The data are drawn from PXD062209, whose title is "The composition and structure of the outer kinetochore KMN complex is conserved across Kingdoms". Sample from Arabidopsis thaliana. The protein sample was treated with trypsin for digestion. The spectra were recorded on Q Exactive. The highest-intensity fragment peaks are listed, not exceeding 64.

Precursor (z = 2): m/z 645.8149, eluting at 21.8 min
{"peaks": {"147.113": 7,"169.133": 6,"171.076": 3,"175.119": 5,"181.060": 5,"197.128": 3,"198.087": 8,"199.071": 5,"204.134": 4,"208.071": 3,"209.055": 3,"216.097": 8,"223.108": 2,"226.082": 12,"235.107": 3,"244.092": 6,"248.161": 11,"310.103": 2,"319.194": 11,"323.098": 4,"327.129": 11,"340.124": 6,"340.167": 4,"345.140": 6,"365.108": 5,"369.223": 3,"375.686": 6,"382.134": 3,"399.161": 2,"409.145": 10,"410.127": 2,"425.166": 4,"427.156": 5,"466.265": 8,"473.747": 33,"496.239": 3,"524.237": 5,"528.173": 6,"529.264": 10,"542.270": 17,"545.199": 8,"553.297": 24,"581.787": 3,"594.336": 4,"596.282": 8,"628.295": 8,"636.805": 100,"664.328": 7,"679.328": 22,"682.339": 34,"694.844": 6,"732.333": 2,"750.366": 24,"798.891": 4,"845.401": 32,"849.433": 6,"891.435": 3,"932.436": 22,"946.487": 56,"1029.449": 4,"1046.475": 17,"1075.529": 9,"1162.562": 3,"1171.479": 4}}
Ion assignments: 175.119 [y1 +R] | 542.270 [y4 +GFY] | 679.328 [y5 +H] | 340.167 [y5(2+)] | 750.366 [y6 +A] | 375.686 [y6(2+)] | 849.433 [y7 +V] | 946.487 [y8 +P] | 473.747 [y8(2+)] | 1075.529 [y9 +E] | 1162.562 [y10 +S] | 581.787 [y10(2+)] | 216.097 [b2 +QS] | 345.140 [b3 +E] | 529.264 [y9-H2O(2+)] | 198.087 [b2-H2O] | 199.071 [b2-NH3] | 327.129 [b3-H2O] | 425.166 [b4-NH3] | 524.237 [b5-NH3] | 732.333 [b7-NH3] | 636.805 [p-H2O(2+)] | 169.133 [internal PV-CO] | 197.128 [internal PV]
Best hit: QSEPVAHGFYR, confident, 99%
Modifications: none
Theoretical neutral mass: 1289.6153 Da
Share of listed intensity explained: 53%
Order not fixed by the main ion series: G8-Y10